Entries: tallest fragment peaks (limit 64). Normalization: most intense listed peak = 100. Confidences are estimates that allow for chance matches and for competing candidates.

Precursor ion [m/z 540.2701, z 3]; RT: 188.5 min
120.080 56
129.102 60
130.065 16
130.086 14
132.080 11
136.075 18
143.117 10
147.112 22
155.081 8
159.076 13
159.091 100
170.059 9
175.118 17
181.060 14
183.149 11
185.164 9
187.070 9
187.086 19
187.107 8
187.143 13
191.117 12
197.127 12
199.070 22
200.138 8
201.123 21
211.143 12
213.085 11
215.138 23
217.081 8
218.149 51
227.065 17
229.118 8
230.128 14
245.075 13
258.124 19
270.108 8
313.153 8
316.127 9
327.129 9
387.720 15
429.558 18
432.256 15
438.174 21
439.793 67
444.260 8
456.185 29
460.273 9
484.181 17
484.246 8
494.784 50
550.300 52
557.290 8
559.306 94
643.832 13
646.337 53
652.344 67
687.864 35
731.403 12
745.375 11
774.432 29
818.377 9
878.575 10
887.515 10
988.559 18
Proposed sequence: EDAWETLKGELEAK
Confidence: confident
Mods: none
Molecular formula: C71H111N17O26
Calculated monoisotopic mass: 1617.7886 Da
Share of listed intensity explained: 65%
Annotation:
120.080 56 unknown
129.102 60 y1-H2O
130.065 16 unknown
130.086 14 y1-NH3
132.080 11 unknown
136.075 18 unknown
143.117 10 unknown
147.112 22 y1
155.081 8 unknown
159.076 13 int(DA-CO)
159.091 100 imm. W
170.059 9 unknown
175.118 17 unknown
181.060 14 unknown
183.149 11 unknown
185.164 9 unknown
187.070 9 int(DA)
187.086 19 unknown
187.107 8 unknown
187.143 13 int(TL-CO)
191.117 12 unknown
197.127 12 int(TL-H2O)
199.070 22 unknown
200.138 8 y2-H2O
201.123 21 y2-NH3
211.143 12 unknown
213.085 11 unknown
215.138 23 int(TL)
217.081 8 a2
218.149 51 y2
227.065 17 b2-H2O
229.118 8 unknown
230.128 14 int(AW-CO)
245.075 13 b2
258.124 19 int(AW)
270.108 8 unknown
313.153 8 unknown
316.127 9 int(WE)
327.129 9 unknown
387.720 15 y7^2+
429.558 18 unknown
432.256 15 unknown
438.174 21 unknown
439.793 67 unknown
444.260 8 y8^2+
456.185 29 unknown
460.273 9 y4
484.181 17 b4-H2O
484.246 8 unknown
494.784 50 y9^2+
550.300 52 y10-H2O^2+
557.290 8 unknown
559.306 94 y10^2+
643.832 13 y11-NH3^2+
646.337 53 y6
652.344 67 y11^2+
687.864 35 y12^2+
731.403 12 unknown
745.375 11 y13^2+
774.432 29 y7
818.377 9 unknown
878.575 10 unknown
887.515 10 y8
988.559 18 y9

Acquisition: For digestion, trypsin was used. The measurements used Q Exactive as the mass spectrometer and HCD for fragmentation.